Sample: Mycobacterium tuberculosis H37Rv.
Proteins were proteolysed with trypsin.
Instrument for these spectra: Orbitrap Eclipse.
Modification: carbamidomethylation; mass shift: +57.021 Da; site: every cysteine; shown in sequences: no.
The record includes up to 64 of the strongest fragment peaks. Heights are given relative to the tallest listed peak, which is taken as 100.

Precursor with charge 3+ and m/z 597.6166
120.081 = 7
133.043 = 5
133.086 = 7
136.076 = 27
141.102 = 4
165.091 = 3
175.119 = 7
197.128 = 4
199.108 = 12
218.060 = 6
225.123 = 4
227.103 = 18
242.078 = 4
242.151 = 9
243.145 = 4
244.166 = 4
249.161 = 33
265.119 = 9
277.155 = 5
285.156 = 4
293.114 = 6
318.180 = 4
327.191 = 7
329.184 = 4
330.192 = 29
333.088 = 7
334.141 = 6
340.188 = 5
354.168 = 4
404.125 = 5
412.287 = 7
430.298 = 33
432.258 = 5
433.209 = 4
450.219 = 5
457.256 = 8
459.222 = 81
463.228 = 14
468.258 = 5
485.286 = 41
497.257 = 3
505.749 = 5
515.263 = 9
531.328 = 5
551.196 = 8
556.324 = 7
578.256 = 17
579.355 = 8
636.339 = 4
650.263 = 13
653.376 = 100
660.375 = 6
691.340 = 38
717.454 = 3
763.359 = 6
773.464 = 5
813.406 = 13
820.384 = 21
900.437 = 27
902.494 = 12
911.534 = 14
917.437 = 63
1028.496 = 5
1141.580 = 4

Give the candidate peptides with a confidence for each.
GCDAFVLQSCPAPVNR
Confidence: 99%
Other candidates: none found

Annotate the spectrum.
F immonium = 120.081, C(cam) immonium = 133.043, y1 = 175.119, b2 = 218.060, y4++ = 243.145, internal AFV = 318.180, y6++ = 327.191, internal LQS = 329.184, b3 = 333.088, internal DAF = 334.141, b4 = 404.125, internal DAFV = 433.209, y4-NH3 = 468.258, y4 = 485.286, y9-H2O++ = 505.749, b5 = 551.196, y5 = 556.324, b6 = 650.263, y6 = 653.376, y7 = 813.406, y8 = 900.437, y9 = 1028.496, y10 = 1141.580

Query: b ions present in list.
b2, b3, b4, b5 and b6.

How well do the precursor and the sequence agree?
The error is +2.2 ppm, given a calculated m/z of 597.6153.

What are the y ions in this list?
y1, y4, y5, y6, y7, y8, y9 and y10.